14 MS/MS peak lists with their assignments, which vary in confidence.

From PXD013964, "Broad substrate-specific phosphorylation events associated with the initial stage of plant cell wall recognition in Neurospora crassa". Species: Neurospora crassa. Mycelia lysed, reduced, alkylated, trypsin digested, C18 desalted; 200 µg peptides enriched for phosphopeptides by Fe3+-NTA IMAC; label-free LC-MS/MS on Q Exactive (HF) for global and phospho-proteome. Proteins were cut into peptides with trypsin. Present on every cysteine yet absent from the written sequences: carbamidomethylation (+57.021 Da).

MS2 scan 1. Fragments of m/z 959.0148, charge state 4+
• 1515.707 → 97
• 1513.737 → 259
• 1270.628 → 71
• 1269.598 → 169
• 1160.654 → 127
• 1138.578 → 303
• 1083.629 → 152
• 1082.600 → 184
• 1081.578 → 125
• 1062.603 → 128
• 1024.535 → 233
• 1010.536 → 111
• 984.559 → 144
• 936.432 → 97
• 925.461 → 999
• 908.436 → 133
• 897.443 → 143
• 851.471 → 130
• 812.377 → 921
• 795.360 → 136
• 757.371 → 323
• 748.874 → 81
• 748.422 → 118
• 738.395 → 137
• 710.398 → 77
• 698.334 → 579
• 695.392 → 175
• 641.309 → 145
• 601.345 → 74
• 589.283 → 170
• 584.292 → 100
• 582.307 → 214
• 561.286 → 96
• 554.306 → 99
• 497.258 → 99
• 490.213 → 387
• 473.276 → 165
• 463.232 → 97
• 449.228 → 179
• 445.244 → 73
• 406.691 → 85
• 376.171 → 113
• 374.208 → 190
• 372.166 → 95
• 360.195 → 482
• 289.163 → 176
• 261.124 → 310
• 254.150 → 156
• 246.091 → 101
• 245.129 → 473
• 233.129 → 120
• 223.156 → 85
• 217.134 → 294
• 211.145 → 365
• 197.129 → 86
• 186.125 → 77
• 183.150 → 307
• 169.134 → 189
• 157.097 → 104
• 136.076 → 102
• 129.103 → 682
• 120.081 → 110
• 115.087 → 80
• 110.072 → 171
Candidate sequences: {"GVPLYAHISDLAGTKKPYVLPVPFMNVLNGGSHAGGR": "99%"}
What each peak is:
ion	m/z
y10	925.461
y9	812.377
a2	129.103
y8	698.334
y4	360.195
int(PF)	245.129
int(PFMN)	490.213
int(PL)	211.145
y15++	757.371
int(PY)	261.124
int(PL-CO)	183.150
y12	1138.578
int(PF-CO)	217.134
y15	1513.737
y11	1024.535
int(PLYAH)	582.307
int(PLY)	374.208
int(VP-CO)	169.134
y3	289.163
int(PLYAHI)	695.392
imm H	110.072
int(PFMNV)	589.283
y13	1269.598
int(VPLY)	473.276
b3	254.150
y7	641.309
b7	738.395
y9-NH3	795.360
y10-NH3	908.436
b8	851.471
b20++	1062.603
b22++	1160.654
int(PY-CO)	233.129
int(PFM)	376.171
imm F	120.081
b2	157.097
imm Y	136.076
int(MN)	246.091
y6	584.292
y5	497.258
y10++	463.232
y12-NH3++	561.286
int(YAH)	372.166
int(VP)	197.129
y9++	406.691
a7	710.398
b6	601.345
int(PLYA)	445.244

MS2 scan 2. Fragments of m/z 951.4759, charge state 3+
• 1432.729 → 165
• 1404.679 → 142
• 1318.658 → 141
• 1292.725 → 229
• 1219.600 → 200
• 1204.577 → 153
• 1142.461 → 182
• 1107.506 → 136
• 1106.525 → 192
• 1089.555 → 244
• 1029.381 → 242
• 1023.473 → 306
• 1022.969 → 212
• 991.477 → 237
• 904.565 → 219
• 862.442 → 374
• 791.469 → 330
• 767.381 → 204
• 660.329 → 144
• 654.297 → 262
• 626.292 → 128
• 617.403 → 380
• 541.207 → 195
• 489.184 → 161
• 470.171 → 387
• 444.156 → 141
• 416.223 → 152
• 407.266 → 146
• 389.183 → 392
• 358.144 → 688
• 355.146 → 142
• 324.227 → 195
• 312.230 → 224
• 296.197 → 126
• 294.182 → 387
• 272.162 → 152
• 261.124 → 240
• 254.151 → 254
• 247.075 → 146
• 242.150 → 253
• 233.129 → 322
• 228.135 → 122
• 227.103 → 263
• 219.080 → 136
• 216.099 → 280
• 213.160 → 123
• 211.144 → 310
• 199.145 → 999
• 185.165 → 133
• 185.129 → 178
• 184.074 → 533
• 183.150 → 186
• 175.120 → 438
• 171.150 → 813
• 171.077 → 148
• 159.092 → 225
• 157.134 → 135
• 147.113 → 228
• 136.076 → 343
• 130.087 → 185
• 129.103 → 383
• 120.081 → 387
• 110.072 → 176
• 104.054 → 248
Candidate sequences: {"VVIAGAMWNNPHMLVLDEPTNFLDR": "90%"}
What each peak is:
ion	m/z
b2	199.145
a2	171.150
y1	175.120
imm F	120.081
y7	862.442
int(IAG)	242.150
imm M	104.054
y8	991.477
imm W	159.092
b3	312.230
y10	1219.600
y9	1106.525
imm H	110.072
b13-NH3	1404.679
y11	1318.658

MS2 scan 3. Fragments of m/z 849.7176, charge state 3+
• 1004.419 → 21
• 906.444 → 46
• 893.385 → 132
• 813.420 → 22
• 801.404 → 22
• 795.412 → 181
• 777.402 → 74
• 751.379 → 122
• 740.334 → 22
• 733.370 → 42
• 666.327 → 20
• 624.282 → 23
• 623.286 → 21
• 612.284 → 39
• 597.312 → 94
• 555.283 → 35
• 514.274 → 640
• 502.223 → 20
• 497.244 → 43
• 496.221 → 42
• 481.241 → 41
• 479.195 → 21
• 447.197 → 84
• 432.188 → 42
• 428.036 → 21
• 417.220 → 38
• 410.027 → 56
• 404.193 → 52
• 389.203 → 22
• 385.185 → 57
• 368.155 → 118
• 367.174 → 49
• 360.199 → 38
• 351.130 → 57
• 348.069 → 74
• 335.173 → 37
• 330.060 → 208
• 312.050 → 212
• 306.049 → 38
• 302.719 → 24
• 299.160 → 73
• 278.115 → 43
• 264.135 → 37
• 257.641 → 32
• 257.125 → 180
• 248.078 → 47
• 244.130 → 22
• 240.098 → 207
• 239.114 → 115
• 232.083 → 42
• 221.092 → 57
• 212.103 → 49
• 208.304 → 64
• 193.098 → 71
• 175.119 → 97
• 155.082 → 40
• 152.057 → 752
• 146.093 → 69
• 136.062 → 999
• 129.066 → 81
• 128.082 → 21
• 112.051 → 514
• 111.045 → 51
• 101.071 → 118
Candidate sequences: {"GYGPGPTQQQQQQQQPTT(ph)PGGQR": "90%"}
What each peak is:
ion	m/z
y5	514.274
y8-H3PO4	795.412
y8	893.385
imm Q	101.071
y1	175.119
y6-H3PO4	597.312
y8++	447.197
y6-H3PO4++	299.160
a2	193.098
int(QQQ)	385.185
b2	221.092
a5	404.193
int(GPG)	212.103
b3	278.115
y5-NH3	497.244
b5	432.188
int(PGPTQ)	481.241
b7-H2O	612.284
y3	360.199
y4	417.220
y5++	257.641
b8-H2O	740.334
y9-NH3	1004.419
y9-H2O++	502.223

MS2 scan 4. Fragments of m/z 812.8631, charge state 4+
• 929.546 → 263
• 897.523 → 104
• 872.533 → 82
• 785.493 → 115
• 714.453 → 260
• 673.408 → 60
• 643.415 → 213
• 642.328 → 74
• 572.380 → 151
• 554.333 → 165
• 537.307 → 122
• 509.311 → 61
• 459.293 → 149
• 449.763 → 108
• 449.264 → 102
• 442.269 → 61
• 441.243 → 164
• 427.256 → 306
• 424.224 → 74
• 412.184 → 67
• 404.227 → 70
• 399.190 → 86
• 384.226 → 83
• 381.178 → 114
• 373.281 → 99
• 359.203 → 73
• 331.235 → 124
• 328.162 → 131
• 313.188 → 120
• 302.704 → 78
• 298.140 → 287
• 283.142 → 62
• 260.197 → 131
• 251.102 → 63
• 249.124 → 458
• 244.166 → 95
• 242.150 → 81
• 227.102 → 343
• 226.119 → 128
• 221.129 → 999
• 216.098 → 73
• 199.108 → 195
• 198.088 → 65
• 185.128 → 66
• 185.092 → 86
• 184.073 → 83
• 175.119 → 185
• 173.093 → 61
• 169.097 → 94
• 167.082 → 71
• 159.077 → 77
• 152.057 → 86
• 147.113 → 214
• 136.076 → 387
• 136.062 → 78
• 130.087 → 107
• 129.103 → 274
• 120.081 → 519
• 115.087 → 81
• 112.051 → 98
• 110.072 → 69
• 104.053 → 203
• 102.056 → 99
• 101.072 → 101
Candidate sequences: {"TFYSSSAFS(ph)PSSETPEATSSGMGSAAALQALK": "35%", "TFYSS(ph)SAFSPSSETPEATSSGMGSAAALQALK": "10%", "TFYSSS(ph)AFSPSSETPEATSSGMGSAAALQALK": "10%", "TFYS(ph)SSAFSPSSETPEATSSGMGSAAALQALK": "10%"}
What each peak is (top candidate):
ion	m/z
a2	221.129
imm F	120.081
b2	249.124
imm Y	136.076
int(PE)	227.102
int(PEA)	298.140
y1-H2O	129.103
y10	929.546
y7	714.453
y1	147.113
y6	643.415
imm M	104.053
int(TP)	199.108
y5	572.380
y4	459.293
y2	260.197
y3	331.235
int(ALQ)	313.188
y8	785.493
y1-NH3	130.087
imm Q	101.072
imm E	102.056
int(PS)	185.092
int(TPEA)	399.190
int(AALQ)	384.226
y9	872.533
int(LQ)	242.150
int(SA)	159.077
int(GSA)	216.098
int(PS-H2O)	167.082
b3	412.184
int(AL)	185.128
int(GSA-H2O)	198.088
int(YS)	251.102
int(AT)	173.093
y4-NH3	442.269

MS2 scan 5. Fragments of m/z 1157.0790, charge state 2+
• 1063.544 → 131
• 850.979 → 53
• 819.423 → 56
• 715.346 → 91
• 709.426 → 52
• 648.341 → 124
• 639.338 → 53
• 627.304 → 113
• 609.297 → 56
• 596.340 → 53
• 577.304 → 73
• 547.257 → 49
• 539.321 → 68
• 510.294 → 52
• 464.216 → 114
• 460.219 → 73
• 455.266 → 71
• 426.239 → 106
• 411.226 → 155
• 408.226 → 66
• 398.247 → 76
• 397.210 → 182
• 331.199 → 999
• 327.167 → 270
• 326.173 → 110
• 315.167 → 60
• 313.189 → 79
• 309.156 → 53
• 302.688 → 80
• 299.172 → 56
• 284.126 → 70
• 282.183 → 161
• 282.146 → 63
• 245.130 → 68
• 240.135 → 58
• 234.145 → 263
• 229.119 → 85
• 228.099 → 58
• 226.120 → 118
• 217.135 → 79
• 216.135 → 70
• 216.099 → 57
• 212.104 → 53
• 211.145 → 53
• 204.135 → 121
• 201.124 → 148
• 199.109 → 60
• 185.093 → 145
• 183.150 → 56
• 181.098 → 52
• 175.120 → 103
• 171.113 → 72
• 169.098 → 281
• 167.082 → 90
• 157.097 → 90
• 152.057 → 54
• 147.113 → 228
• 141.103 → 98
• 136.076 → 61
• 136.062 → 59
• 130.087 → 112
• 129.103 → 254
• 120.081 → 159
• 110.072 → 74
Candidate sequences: {"VTGS(ph)VIGIDLGTTNSAVAIMEGK": "50%", "VTGSVIGIDLGTTNS(ph)AVAIMEGK": "25%", "VTGSVIGIDLGT(ph)TNSAVAIMEGK": "10%", "VTGSVIGIDLGTT(ph)NSAVAIMEGK": "10%"}
What each peak is (top candidate):
ion	m/z
b4-H3PO4	327.167
y1-H2O	129.103
y1	147.113
b2	201.124
y6	648.341
y2	204.135
y4	464.216
y1-NH3	130.087
b5-H3PO4	426.239
y5	577.304
b6-H3PO4	539.321
y3-H2O	315.167
b3-H2O	240.135
b7-H3PO4	596.340
b8-H3PO4	709.426

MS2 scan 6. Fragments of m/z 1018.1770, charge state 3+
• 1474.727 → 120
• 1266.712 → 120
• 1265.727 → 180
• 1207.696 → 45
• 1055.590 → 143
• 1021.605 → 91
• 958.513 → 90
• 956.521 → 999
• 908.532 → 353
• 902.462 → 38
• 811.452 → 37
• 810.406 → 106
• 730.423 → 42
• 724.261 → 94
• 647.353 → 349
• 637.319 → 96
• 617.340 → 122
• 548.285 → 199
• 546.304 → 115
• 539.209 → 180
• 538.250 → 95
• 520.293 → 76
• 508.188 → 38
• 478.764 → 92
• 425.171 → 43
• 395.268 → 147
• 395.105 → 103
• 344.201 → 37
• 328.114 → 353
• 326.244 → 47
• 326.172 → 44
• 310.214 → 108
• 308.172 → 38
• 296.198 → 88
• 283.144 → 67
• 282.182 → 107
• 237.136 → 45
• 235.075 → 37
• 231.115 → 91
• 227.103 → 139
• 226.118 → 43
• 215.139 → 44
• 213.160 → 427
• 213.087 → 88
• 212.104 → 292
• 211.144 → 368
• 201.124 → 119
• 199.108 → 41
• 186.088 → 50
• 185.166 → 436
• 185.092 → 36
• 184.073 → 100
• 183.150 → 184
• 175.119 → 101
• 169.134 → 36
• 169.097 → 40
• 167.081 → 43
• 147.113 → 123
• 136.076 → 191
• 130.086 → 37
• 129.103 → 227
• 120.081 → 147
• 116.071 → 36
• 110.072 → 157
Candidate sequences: {"VLLSICSM(ox)LTDPNPDDPLVPEIAHVYK": "90%"}
What each peak is:
ion	m/z
y8	956.521
a2	185.166
b2	213.160
int(PDD)	328.114
int(PEIAHV)	647.353
y1-H2O	129.103
int(PEIAH)	548.285
imm Y	136.076
y11	1265.727
int(PNPDD)	539.209
imm H	110.072
b4-H2O	395.268
y9	1055.590
y1	147.113
y5	617.340
y4	546.304
int(PLV)	310.214
int(CSM(ox))	395.105
int(PDDPLV)	637.319
int(PDDPL)	538.250
y8++	478.764
b3	326.244
int(DPL)	326.172
y6	730.423
y16++	902.462
int(AHV)	308.172
int(ICSM(ox))	508.188
y1-NH3	130.086

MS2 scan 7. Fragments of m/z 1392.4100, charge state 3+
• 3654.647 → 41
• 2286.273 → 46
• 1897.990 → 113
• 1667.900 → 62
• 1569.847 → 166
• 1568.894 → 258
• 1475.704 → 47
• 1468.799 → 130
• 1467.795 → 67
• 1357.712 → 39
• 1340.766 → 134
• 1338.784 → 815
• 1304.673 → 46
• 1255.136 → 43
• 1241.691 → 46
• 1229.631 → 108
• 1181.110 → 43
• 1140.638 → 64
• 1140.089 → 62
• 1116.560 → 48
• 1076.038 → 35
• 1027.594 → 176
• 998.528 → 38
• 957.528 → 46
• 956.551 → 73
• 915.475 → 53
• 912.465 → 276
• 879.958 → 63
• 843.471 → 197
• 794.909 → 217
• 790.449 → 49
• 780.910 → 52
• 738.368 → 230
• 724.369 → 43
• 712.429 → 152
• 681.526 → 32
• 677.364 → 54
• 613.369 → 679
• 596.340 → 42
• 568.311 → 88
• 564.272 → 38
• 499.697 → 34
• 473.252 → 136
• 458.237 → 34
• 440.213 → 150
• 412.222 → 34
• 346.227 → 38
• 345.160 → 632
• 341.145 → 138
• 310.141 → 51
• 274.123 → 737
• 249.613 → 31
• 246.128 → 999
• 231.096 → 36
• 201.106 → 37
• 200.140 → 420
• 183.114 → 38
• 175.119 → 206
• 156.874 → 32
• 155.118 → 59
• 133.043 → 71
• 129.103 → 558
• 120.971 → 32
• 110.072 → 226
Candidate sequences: {"CIAKPENVPETVHLLGATTFVTEVTEPTLALMVPLLDR": "90%"}
What each peak is:
ion	m/z
a2	246.128
y12	1338.784
b2	274.123
y5	613.369
b3	345.160
int(AK)	200.140
b8	912.465
y14	1568.894
b13++	738.368
imm H	110.072
b14++	794.909
y1	175.119
y7	843.471
y9	1027.594
y6	712.429
int(PENV)	440.213
int(PEN)	341.145
b4	473.252
y27++	1468.799
y8	956.551
a1	133.043
y13	1467.795
b16++	879.958
int(PETVHL)	677.364
b17++	915.475
b13	1475.704
b22-H2O++	1181.110
y5-NH3	596.340
int(PETVH)	564.272
int(ET)	231.096

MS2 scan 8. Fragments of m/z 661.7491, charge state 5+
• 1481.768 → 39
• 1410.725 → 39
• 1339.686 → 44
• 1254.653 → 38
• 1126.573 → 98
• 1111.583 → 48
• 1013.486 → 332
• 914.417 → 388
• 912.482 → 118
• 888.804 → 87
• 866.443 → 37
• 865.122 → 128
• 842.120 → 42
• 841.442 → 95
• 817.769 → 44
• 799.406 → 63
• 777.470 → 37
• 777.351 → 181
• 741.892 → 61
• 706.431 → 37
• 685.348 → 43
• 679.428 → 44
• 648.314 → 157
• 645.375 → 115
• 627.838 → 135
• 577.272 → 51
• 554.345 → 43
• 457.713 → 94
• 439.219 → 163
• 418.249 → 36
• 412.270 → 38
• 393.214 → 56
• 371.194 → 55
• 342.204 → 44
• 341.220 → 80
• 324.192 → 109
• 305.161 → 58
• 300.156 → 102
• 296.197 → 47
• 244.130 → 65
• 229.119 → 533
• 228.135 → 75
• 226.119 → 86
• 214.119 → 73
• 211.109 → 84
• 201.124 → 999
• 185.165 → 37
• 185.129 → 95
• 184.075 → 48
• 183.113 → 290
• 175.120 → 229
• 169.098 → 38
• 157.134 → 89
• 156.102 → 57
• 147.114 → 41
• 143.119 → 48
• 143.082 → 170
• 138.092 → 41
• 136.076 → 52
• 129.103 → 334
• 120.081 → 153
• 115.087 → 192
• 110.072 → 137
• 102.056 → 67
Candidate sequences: {"EVLDIAAAAIRPGITTDDLDKIVHEACIER": "99%"}
What each peak is:
ion	m/z
a2	201.124
b2	229.119
y7	914.417
y8	1013.486
y1	175.120
int(AA-CO)	115.087
y6	777.351
int(AA)	143.082
b4-H2O	439.219
y5	648.314
imm H	110.072
y10++	627.838
y23+++	865.122
y25+++	912.482
b3-H2O	324.192
int(DIA)	300.156
y9	1126.573
y22+++	841.442
int(IA)	185.129
y7++	457.713
int(IA-CO)	157.134
y24+++	888.804
b2-H2O	211.109
int(AAA)	214.119
a1	102.056
int(DK)	244.130
y13++	799.406
y12++	741.892
int(DIAA)	371.194
y4	577.272
y21+++	817.769
b3	342.204
y11++	685.348
y10	1254.653
int(AAIR)	412.270

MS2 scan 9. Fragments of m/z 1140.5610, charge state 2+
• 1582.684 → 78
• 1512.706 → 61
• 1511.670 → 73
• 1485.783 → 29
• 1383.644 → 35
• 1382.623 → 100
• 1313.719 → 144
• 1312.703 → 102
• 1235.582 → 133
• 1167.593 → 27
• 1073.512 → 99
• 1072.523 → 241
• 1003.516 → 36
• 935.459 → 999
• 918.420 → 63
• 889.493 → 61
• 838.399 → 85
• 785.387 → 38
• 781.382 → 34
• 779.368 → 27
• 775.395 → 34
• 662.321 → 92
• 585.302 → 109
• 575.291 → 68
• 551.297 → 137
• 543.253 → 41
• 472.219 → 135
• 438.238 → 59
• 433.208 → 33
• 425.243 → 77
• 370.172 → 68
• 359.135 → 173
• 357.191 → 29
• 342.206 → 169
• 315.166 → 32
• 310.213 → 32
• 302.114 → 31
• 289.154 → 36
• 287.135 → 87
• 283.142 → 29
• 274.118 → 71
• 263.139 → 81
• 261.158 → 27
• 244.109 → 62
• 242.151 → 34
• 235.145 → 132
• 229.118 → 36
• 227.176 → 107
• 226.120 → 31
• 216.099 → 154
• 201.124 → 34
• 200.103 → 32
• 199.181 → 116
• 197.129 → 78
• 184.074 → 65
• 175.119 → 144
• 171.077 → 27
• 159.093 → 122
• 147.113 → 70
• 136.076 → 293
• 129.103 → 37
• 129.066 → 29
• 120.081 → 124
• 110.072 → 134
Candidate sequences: {"LIDWGLAEFYHPGTEYNVR": "99%"}
What each peak is:
ion	m/z
y8	935.459
imm Y	136.076
y9	1072.523
int(DWG)	359.135
b3	342.206
y1	175.119
y4	551.297
int(IDWG)	472.219
imm H	110.072
y10	1235.582
imm F	120.081
imm W	159.093
a2	199.181
b5	585.302
b2	227.176
y11	1382.623
y5-H2O	662.321
y7	838.399
y12	1511.670
int(DW-CO)	274.118
y8-NH3	918.420
int(WG)	244.109
int(ID)	229.118
int(GLA)	242.151
y6	781.382
int(ID-CO)	201.124
int(DW)	302.114
int(WGL)	357.191

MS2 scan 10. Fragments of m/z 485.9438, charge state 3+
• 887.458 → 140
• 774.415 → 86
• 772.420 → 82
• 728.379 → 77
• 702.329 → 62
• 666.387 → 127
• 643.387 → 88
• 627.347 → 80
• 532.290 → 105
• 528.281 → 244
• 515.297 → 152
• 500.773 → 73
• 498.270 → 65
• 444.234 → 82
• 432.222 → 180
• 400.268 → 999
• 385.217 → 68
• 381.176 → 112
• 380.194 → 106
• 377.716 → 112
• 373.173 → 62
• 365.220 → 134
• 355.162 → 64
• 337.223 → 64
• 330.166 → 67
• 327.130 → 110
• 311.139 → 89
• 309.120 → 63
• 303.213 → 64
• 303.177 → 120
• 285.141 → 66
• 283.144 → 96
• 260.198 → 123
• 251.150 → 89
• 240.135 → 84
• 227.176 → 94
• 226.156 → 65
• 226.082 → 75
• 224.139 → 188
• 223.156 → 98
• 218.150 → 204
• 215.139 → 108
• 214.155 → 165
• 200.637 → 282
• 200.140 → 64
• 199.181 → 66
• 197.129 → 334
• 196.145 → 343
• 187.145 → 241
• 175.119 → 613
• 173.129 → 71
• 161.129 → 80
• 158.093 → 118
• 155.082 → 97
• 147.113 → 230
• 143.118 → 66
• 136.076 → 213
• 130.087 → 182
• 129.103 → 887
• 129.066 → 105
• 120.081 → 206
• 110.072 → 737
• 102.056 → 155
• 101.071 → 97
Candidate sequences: {"QLLTLDEKDPKR": "99%"}
What each peak is:
ion	m/z
y3	400.268
y1	175.119
y3++	200.637
b2-H2O	224.139
a2	214.155
imm E	102.056
y4	515.297
y7	887.458
b6-H2O	666.387
y1-NH3	158.093
y6-H2O++	377.716
a1	101.071
y5	643.387
y7++	444.234
y6	772.420
y8++	500.773
int(TLD)	330.166
y4-NH3	498.270
b3-H2O	337.223
y2	303.213
int(DEK-H2O)	355.162
int(DEK)	373.173

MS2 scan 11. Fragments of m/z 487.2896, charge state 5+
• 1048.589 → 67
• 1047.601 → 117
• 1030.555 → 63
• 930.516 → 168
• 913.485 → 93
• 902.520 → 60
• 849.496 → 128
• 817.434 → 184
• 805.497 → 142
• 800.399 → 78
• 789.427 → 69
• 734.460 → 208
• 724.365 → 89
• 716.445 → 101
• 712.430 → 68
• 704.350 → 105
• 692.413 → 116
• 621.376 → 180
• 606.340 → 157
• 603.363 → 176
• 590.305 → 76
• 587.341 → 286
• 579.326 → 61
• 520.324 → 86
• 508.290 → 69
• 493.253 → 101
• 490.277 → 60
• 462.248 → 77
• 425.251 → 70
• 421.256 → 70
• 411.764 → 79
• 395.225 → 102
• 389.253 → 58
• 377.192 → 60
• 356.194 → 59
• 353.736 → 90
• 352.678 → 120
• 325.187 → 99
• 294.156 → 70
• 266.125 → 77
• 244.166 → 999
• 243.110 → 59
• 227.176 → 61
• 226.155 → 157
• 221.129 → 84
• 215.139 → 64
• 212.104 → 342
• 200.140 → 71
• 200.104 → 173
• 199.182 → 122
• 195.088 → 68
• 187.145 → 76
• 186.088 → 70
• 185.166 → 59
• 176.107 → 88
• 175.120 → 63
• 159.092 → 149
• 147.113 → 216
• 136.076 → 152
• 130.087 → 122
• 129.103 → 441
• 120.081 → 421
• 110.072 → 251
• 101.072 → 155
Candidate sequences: {"LLGHVTIAQGGVLPNIHQNLLPK": "99%"}
What each peak is:
ion	m/z
y2	244.166
y1-H2O	129.103
int(PN)	212.104
y10++	587.341
imm H	110.072
y1	147.113
b7	734.460
b6	621.376
b6-H2O	603.363
int(AQ)	200.104
y2-H2O	226.155
imm Q	101.072
b8	805.497
y7	849.496
y1-NH3	130.087
a2	199.182
b11	1047.601
int(PNIHQN)	704.350
int(NIHQ)	493.253
b7-H2O	716.445
int(LPN)	325.187
b5	520.324
int(HQ)	266.125
int(PNIH)	462.248
int(PNIHQ)	590.305
int(TI-CO)	187.145
int(GHV)	294.156
int(QG)	186.088
y7++	425.251
b4	421.256
int(GH)	195.088
y6	712.430
int(TI)	215.139
b2	227.176
int(QN)	243.110
int(QNL)	356.194

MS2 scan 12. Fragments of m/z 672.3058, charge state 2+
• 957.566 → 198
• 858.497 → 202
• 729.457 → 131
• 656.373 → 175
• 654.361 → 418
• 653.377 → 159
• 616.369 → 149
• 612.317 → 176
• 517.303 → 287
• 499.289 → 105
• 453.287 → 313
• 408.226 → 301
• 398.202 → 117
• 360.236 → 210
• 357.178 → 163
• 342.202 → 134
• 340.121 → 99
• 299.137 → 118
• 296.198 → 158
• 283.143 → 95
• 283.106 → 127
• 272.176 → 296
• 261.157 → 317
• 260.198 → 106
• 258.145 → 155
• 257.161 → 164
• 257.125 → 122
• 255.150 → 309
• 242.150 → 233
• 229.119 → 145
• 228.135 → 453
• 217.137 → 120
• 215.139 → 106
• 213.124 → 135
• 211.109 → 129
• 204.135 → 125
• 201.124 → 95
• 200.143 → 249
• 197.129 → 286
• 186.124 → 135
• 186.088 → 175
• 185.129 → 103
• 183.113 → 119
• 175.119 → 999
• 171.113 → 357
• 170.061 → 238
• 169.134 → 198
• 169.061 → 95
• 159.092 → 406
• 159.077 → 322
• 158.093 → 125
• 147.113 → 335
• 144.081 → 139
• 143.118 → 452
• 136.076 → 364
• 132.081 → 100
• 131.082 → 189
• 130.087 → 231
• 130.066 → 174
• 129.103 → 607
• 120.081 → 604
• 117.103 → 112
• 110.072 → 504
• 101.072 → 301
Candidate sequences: {"QGGGGGGGGFGFFGGK": "90%"}
What each peak is:
ion	m/z
y1-H2O	129.103
imm F	120.081
y1	147.113
y3	261.157
y4	408.226
a1	101.072
y1-NH3	130.087
y6	612.317
b2	186.088
y2-H2O	186.124
b4-NH3	283.106
y2	204.135
a2	158.093
b2-NH3	169.061

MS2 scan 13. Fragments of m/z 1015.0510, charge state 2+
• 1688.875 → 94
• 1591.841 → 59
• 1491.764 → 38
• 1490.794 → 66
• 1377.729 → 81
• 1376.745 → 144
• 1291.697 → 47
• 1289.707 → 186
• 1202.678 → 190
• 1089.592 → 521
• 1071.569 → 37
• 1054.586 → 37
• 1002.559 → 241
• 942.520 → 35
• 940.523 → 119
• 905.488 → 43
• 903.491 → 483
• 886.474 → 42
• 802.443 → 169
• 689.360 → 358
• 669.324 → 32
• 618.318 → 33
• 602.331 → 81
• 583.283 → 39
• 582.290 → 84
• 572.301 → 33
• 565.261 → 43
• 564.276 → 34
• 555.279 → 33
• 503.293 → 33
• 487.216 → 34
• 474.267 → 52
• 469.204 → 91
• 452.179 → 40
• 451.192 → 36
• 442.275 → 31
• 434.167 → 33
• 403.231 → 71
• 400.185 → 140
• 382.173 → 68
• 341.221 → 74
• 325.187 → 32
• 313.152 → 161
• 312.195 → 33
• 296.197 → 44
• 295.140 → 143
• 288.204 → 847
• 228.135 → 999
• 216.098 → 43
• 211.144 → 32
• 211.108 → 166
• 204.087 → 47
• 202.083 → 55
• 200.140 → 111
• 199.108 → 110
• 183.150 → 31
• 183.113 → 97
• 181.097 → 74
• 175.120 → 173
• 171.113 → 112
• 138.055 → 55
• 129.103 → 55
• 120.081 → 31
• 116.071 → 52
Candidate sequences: {"LNLPTNSSLSVTLSQADLR": "99%"}
What each peak is:
ion	m/z
b2	228.135
y2	288.204
y10	1089.592
y8	903.491
y6	689.360
y9	1002.559
y11	1202.678
y12	1289.707
y1	175.120
y7	802.443
b2-NH3	211.108
int(PTN)	313.152
y13	1376.745
int(PTN-H2O)	295.140
int(PTNS)	400.185
b9	940.523
int(PT-CO)	171.113
a2	200.140
int(PT)	199.108
y16	1688.875
y5	602.331
int(PT-H2O)	181.097
b3	341.221
y3	403.231
y14	1490.794
y15	1591.841
int(NS)	202.083
y4	474.267
int(TN)	216.098
y8-NH3	886.474
y10-H2O	1071.569
int(PTNSS)	487.216
int(LPT)	312.195
int(LP)	211.144
int(NLP)	325.187
int(LP-CO)	183.150

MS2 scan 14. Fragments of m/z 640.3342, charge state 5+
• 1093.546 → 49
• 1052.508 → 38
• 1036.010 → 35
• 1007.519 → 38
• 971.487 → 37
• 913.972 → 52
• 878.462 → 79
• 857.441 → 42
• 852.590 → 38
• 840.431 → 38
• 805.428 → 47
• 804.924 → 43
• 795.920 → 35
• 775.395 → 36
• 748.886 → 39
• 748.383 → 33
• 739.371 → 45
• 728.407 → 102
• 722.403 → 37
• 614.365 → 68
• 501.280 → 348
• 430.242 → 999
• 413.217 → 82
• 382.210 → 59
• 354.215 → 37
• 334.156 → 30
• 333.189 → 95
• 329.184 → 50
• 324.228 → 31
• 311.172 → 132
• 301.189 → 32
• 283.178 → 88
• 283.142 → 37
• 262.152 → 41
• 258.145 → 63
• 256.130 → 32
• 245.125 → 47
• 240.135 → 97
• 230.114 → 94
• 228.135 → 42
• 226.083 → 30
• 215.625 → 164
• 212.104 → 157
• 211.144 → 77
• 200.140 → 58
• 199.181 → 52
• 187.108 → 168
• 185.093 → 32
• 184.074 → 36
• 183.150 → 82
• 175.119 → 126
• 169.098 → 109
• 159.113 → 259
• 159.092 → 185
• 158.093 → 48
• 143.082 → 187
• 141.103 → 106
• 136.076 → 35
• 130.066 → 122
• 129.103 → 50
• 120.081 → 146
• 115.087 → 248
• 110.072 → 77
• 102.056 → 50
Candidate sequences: {"AASVAPLLNFHGGGHLNHTLFWENLAPASR": "90%"}
What each peak is:
ion	m/z
y4	430.242
y5	501.280
int(SV-CO)	159.113
a2	115.087
b2	143.082
imm W	159.092
int(SV)	187.108
y4++	215.625
b3-H2O	212.104
imm F	120.081
b4-H2O	311.172
y1	175.119
int(AP)	169.098
int(AP-CO)	141.103
y7	728.407
int(APA)	240.135
y3	333.189
b3	230.114
int(PL-CO)	183.150
y4-NH3	413.217
int(PL)	211.144
imm H	110.072
y6	614.365
int(ASV)	258.145
b5-H2O	382.210
int(LN-CO)	200.140
b4	329.184
imm E	102.056
y1-NH3	158.093
y2-NH3	245.125
int(LN)	228.135
y2	262.152
y8-NH3	840.431
int(PLLNFH)	722.403
a4	301.189
int(PAS)	256.130
int(PLL)	324.228
int(FW)	334.156